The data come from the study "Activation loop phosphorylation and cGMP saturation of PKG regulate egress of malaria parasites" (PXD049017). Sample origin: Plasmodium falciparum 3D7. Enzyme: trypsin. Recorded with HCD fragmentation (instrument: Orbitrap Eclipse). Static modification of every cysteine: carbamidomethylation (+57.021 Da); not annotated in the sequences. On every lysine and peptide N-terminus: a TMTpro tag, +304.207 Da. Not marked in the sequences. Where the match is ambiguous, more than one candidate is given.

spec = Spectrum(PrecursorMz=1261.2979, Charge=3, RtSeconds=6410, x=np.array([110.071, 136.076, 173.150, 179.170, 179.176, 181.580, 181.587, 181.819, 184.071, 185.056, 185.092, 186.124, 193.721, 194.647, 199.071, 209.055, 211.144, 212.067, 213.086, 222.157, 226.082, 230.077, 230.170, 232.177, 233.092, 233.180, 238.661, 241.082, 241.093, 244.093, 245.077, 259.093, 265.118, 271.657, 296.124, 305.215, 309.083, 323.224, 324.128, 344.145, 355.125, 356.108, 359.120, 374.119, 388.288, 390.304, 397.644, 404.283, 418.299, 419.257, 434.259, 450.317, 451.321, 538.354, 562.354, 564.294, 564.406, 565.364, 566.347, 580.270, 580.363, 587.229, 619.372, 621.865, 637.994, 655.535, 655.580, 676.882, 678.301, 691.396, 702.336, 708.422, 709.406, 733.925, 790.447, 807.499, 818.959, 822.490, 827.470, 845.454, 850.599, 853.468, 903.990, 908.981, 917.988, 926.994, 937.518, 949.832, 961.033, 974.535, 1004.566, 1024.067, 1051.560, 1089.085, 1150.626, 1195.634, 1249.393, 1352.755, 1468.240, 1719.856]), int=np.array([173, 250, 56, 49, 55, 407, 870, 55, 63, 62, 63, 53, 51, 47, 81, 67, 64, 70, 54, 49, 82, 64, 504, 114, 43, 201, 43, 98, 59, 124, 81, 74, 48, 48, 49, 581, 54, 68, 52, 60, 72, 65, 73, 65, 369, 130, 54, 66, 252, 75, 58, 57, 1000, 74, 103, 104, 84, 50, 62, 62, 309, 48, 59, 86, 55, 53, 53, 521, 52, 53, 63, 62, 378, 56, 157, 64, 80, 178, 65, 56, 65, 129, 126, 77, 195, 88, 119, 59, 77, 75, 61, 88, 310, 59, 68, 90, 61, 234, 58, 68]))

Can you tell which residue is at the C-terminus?
Lysine, symbol K.

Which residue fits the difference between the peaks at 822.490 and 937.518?
The gap equals 115.028 and corresponds to aspartate (D), which has a residue mass of 115.027.

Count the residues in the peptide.
Number of residues: 24.

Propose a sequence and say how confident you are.
IKEEEDINGS[Phospho]EIVEDENVNDIEEK (secure, 99%)

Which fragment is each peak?
cleaved tag (305.215) | VED internal (344.145) | EED-H2O internal (356.108) | DEN internal (359.120) | EED internal (374.119) | a1+ (390.304) | b1+ (418.299) | y1+ (451.321) | y2-H2O+ (562.354) | y2+ (580.363) | b5++ (619.372) | b6++ (676.882) | y3-H2O+ (691.396) | y3+ (709.406) | b8++ (790.447) | b9++ (818.959) | y4+ (822.490) | b2+ (850.599) | b10-H3PO4++ (853.468) | b11-H3PO4++ (917.988) | y5+ (937.518) | b12-H3PO4++ (974.535) | b13-H3PO4++ (1024.067) | y6+ (1051.560) | y7+ (1150.626) | b6+ (1352.755)

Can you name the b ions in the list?
b1, b2, b5, b6, b8 and b9.